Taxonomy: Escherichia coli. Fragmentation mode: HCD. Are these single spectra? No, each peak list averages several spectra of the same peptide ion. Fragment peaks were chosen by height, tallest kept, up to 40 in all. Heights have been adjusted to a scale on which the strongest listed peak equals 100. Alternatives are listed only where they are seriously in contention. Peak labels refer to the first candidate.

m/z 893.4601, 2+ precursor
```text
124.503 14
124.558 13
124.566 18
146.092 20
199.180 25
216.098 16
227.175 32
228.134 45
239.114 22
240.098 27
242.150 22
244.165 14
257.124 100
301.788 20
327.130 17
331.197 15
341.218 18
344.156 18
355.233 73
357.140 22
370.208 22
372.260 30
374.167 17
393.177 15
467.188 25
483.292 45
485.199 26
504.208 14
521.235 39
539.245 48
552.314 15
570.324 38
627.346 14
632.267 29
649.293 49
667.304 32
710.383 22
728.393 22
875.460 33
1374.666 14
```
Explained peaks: 244.165 [y2 +PK], 331.197 [y3 +S], 1374.666 [y12], 228.134 [b2 +LN], 341.218 [b3 +L], 627.346 [b6 +ANT]
Best match: LNLANTAEQYHSISPK (90%)
Calculated monoisotopic mass: 1784.9057 Da; Share of listed intensity explained: 11%; Protein's organism: Escherichia coli; Order not fixed by the main ion series: L1-N2, N5-T6, A7-I13, P15-K16